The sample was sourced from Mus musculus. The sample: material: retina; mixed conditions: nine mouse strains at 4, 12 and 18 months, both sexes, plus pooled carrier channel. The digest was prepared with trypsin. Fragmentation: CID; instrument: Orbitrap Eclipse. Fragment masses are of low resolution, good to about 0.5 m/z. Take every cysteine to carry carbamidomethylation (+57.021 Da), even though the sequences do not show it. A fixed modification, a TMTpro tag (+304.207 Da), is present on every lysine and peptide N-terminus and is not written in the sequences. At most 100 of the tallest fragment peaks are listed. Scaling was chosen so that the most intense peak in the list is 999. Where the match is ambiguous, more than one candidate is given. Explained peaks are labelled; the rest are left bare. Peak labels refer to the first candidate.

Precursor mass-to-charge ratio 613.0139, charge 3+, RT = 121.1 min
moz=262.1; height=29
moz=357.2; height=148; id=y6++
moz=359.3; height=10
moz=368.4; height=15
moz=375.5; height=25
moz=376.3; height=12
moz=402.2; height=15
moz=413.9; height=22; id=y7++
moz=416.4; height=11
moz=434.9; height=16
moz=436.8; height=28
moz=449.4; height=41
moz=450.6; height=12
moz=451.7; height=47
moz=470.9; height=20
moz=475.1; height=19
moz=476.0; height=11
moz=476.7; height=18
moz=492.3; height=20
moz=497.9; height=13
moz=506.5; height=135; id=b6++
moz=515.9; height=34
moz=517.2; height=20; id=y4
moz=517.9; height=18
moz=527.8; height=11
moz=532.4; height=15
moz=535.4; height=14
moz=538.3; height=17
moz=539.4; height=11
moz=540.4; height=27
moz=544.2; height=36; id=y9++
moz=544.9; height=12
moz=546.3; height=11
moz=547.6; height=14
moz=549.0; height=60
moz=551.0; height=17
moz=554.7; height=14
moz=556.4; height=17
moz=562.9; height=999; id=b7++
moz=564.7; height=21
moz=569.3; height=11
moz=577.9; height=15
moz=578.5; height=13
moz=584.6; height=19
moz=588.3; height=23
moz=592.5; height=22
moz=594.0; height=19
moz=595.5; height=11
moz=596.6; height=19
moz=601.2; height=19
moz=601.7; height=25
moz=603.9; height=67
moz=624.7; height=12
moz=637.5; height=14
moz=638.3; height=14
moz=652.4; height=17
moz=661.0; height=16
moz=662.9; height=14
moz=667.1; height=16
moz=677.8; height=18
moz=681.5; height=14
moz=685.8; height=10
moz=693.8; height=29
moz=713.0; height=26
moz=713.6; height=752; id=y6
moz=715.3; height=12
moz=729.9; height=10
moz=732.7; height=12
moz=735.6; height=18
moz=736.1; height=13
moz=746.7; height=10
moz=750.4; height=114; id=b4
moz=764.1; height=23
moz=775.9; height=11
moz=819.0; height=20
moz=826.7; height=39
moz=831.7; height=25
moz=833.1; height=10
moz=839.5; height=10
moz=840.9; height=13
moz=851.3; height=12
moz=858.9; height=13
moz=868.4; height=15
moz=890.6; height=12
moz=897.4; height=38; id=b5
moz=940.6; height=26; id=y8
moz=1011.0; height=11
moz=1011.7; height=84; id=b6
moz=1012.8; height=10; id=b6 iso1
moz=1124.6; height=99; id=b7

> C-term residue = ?
That is arginine (R).

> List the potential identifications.
IQGFFNIPVDNLR [99%]

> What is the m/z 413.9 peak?
At m/z 413.9: y7++, corresponding to the last 7 residues (IPVDNLR), charge 2+.